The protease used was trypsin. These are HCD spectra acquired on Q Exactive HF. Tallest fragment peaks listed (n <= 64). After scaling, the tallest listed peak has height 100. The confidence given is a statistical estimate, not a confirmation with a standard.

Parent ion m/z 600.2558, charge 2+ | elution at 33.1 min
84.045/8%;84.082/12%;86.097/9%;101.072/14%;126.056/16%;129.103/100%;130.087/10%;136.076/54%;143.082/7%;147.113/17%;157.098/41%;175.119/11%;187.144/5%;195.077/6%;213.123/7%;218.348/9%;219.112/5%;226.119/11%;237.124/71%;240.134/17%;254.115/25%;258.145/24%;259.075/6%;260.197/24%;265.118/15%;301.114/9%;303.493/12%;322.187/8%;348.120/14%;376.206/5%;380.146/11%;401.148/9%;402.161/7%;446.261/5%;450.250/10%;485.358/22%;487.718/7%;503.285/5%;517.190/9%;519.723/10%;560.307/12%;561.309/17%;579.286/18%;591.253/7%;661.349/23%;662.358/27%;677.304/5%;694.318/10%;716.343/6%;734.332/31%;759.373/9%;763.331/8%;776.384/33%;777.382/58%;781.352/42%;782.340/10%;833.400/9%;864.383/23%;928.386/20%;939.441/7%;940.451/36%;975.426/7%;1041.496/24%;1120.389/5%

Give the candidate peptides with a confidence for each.
[+42.0106]-TQM[+15.9949]SDEQFR
Match probability: 99%

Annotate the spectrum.
immonium E-H2O 84.05 | immonium Q 101.07 | y1 175.12 | b2-H2O 254.12 | y2 322.19 | b3-H2O 401.15 | y3 450.25 | y8-H2O++ 519.72 | y4 579.29 | p-H2O++ 591.25 | y5 694.32 | y6-H2O 763.33 | y6 781.35 | y7-CH4SO 864.38 | y7 928.39
Likely interfering peptide: GVTYDTGGADIK (2+), giving y1 147.11 | b2 157.10 | b3 258.15 | y2 260.20 | y4 446.26 | y5 503.29 | y6 560.31 | y7 661.35 | y8 776.38 | y9 939.44